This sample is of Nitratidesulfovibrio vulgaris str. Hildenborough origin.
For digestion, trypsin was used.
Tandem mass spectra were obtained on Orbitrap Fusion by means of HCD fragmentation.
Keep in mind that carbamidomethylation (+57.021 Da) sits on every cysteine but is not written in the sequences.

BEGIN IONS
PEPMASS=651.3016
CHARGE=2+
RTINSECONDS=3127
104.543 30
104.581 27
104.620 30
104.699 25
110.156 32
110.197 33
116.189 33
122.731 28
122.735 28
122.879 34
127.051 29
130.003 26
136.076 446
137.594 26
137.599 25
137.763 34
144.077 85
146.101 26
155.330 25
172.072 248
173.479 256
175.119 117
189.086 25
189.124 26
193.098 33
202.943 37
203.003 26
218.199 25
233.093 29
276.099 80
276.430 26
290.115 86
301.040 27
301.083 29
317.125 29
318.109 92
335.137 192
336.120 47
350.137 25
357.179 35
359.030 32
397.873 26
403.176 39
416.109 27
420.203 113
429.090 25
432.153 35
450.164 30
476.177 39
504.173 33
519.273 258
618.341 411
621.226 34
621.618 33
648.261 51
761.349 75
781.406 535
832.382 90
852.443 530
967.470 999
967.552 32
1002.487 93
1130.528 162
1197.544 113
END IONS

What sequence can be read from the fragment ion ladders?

Since the precursor at m/z 651.3016 has charge 2+, its neutral mass is 1300.589 Da.

Start at 19.018 (water plus a proton) and follow the y series from the C-terminus:
y1 175.119: +156.101 = R
y3 420.203: +245.084 = maybe M + N; order not shown
y4 519.273: +99.070 = V
y5 618.341: +99.068 = V
y6 781.406: +163.065 = Y
y7 852.443: +71.037 = A
y8 967.470: +115.027 = D
y9 1130.528: +163.058 = Y
Going from the last y ion to the whole peptide (MH+): 171.07 = maybe G + N; order not shown

b ions: N-terminus first, starting mass one proton (1.007):
b2 172.072: +171.065 = maybe G + N; order not shown
b3 335.137: +163.065 = Y
b4 450.164: +115.027 = D

So far the sequence reads [gap 171.065]YDAYVV[gap 245.084]R, with masses in place of the unread parts.

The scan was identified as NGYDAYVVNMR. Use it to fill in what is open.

NG accounts for the 171.065 gap (calc. 171.064).
NM accounts for the 245.084 gap (calc. 245.083).
Its calculated mass is 1300.587 Da, and the precursor gives 1300.589.

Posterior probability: 99%
Assignments: 136.076 (imm. Y); 144.077 (a2); 172.072 (b2); 175.119 (y1); 317.125 (b3-H2O); 318.109 (b3-NH3); 335.137 (b3); 336.120 (GYD internal); 350.137 (YDA internal); 403.176 (y3-NH3); 420.203 (y3); 432.153 (b4-H2O); 450.164 (b4); 504.173 (b5-NH3); 519.273 (y4); 618.341 (y5); 781.406 (y6); 852.443 (y7); 967.470 (y8); 1130.528 (y9)